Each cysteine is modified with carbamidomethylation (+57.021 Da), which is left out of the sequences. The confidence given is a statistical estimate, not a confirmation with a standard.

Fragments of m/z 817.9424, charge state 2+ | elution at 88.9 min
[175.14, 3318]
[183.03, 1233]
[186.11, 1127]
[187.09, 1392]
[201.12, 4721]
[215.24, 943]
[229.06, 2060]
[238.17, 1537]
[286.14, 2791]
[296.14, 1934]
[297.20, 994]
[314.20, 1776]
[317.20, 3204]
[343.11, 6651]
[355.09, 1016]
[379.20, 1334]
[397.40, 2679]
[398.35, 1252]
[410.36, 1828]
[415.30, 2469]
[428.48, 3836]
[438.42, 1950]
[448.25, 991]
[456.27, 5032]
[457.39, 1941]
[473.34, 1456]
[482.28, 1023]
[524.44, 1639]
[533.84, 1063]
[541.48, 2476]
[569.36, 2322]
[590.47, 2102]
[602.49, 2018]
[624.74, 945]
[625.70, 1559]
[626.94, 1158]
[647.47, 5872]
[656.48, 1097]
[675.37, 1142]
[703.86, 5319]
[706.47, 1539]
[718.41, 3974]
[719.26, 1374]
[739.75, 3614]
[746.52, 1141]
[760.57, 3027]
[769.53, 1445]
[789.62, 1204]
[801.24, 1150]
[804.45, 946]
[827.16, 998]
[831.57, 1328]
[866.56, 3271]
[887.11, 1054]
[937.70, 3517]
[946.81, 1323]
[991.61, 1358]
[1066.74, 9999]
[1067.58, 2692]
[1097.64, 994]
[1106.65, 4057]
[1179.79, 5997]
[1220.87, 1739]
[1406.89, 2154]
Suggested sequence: DLGGLIEAYTEVAKR (firm, 99%)
Modifications: none | Explained intensity: 53% | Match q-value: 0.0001 | Taxon: Methylorubrum extorquens | Observed mass: 1633.870 Da
Assigned peaks: 175.14 is y1; 473.34 is y4; 602.49 is y5; 866.56 is y7; 937.70 is y8; 1066.74 is y9; 533.84 is y9(2+); 1179.79 is y10; 590.47 is y10(2+); 675.37 is y12(2+); 1406.89 is y13; 703.86 is y13(2+); 760.57 is y14(2+); 229.06 is b2; 286.14 is b3; 343.11 is b4; 456.27 is b5; 569.36 is b6; 769.53 is b8; 438.42 is b5-H2O; 201.12 is a2; 541.48 is a6; 457.39 is b5 13C; 1067.58 is y9 13C

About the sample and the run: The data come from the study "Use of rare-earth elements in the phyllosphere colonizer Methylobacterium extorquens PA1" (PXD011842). organism=Methylorubrum extorquens PA1. The sample: strain: PA1; material: bacterial cells. Enzyme used for proteolysis: trypsin. Data were collected with HCD fragmentation on Orbitrap Fusion. Fragment masses are of low resolution, good to about 0.5 m/z.